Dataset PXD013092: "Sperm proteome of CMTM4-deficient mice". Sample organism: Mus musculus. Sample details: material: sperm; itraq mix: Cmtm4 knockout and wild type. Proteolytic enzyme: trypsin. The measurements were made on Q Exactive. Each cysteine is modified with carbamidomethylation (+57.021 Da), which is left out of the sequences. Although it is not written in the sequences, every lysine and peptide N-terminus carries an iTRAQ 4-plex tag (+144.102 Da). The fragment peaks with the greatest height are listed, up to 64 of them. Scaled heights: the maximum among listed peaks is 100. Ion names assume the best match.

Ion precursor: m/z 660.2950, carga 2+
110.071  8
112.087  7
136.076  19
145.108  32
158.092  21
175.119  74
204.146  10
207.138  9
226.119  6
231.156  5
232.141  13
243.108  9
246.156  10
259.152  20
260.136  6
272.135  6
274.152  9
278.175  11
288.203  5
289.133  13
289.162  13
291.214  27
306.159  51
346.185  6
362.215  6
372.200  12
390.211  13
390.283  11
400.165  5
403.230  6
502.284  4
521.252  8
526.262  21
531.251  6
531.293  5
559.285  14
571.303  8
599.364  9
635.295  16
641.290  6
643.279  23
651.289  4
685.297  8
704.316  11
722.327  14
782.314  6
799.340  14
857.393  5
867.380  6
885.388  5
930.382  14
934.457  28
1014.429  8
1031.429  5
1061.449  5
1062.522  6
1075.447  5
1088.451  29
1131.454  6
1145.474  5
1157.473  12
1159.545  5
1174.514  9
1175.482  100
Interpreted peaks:
Imm-R-NH3	112.087
Imm-Y	136.076
tag ion	145.108
y1-NH3	158.092
y1	175.119
a1	204.146
b1	232.141
y2-NH3	289.133
b2	289.162
y2	306.159
a3	362.215
b3-H2O	372.200
b3	390.211
b4	521.252
b5	635.295
precursor-H2O²⁺	651.289
y5	685.297
b6-H2O	704.316
b6	722.327
y6-NH3	782.314
y6	799.340
a7	857.393
b7-H2O	867.380
b7	885.388
y7	930.382
b8	1014.429
y8	1031.429
y9	1088.451
b9	1145.474
Leading candidate: SGTMNSYEMR
Conf.: very strong
PTMs: only the fixed ones; Chemical formula: C50[13C]3H86N15[15N]O19S2; Monoisotopic mass: 1318.5768 Da; Mass error: -1.0 ppm; Backbone bonds with an ion: 9 of 9; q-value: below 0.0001; From protein: Calpain-2 catalytic subunit (Capn2, O08529); Location: 619-628; Measured neutral mass: 1318.575 Da; Stretches of unproven order: none